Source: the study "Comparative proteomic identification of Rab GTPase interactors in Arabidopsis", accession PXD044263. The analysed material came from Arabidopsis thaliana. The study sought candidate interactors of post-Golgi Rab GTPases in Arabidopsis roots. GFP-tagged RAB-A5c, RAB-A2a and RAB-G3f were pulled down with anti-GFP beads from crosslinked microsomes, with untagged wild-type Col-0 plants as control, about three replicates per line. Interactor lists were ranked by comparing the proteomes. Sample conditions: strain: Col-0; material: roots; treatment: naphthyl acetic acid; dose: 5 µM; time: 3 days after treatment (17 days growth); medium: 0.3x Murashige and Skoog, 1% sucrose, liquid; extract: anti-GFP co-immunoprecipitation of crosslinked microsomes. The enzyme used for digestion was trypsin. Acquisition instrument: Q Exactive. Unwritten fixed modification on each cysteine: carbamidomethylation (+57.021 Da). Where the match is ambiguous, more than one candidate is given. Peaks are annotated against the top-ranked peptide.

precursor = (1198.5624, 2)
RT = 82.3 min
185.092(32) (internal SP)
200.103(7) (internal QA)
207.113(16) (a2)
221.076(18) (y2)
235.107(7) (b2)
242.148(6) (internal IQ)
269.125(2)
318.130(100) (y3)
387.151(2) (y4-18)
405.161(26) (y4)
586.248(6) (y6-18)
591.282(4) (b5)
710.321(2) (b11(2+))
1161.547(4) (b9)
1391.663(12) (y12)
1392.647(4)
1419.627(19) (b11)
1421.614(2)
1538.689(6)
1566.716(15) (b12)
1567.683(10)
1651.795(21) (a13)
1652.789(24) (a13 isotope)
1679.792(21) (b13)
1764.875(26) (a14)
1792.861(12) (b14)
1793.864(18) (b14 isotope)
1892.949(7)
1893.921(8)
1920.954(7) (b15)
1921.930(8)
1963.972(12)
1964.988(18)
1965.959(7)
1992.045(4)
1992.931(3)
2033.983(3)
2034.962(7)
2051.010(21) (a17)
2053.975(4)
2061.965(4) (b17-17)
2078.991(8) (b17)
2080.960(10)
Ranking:
- SFENLNNWREEFLIQASPSD [99%]
Formula: C106H154N28O36; Matched intensity: 79%; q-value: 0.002; Measured neutral mass: 2395.110 Da; Cleavage: one end was not made by the enzyme; Stretches of unproven order: S1-F2, E3-L5, N6-W8, S19-D20